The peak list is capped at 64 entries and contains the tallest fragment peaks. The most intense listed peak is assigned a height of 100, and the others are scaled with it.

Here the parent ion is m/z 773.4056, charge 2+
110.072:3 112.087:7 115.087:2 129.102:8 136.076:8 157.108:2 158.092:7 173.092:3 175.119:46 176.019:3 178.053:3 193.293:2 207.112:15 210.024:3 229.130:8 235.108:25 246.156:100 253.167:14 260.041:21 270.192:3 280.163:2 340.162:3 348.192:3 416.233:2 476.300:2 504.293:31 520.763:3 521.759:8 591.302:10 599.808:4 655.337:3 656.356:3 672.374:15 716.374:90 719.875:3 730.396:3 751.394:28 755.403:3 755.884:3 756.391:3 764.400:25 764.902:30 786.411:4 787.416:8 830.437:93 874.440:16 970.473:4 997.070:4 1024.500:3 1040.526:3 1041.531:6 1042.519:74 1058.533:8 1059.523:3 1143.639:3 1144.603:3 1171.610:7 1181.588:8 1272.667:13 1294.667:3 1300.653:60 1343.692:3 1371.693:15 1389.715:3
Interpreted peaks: {"246.156": "y2", "830.437": "y8", "716.374": "b6", "1042.519": "y10", "1300.653": "b12", "175.119": "y1", "504.293": "b4", "764.902": "parent-H2O(2+)+i", "764.400": "parent-H2O(2+)", "235.108": "b2", "874.440": "b8", "672.374": "y6", "207.112": "a2", "1371.693": "b13", "1272.667": "a12", "591.302": "y11-NH3(2+)", "229.130": "y2-NH3", "1058.533": "b10", "521.759": "y10(2+)", "136.076": "immonium Y", "1181.588": "y11-NH3", "1171.610": "b11", "112.087": "immonium R-NH3", "158.092": "y1-NH3", "599.808": "y11(2+)", "1343.692": "a13", "1294.667": "y12-NH3", "348.192": "b3", "656.356": "y12(2+)", "1040.526": "b10-H2O", "756.391": "y7-NH3", "655.337": "y6-NH3", "755.403": "y7-H2O", "520.763": "b10-H2O(2+)", "1024.500": "y10-H2O", "270.192": "internal-IR", "476.300": "a4", "157.108": "y1-H2O"}
Top hit: AYIRPDGTPSLEAR
Probability correct: 0.99
Other contenders: n/a
Modified residues: none
Elemental formula: C67H108N20O22
Theoretical neutral mass: 1544.7947 Da
Precursor error: +1.3 ppm
Share of listed intensity explained: 84%
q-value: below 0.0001
Source protein: Maltooligosyl trehalose synthase ((1, 4)-alpha-D-glucan 1-alpha-D-glucosylmutase) (treY, Q0RNX0)
Position in protein: 386-399
Species: Frankia alni
Precursor neutral mass: 1544.797 Da
Order not shown by the fragments: A1-Y2, P5-D6, G7-T8, P9-S10

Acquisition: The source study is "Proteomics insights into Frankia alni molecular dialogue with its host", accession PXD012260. Material from Frankia alni ACN14a was analysed. The sample: strain: ACN14a. Proteins were proteolysed with trypsin. Source instrument: Q Exactive.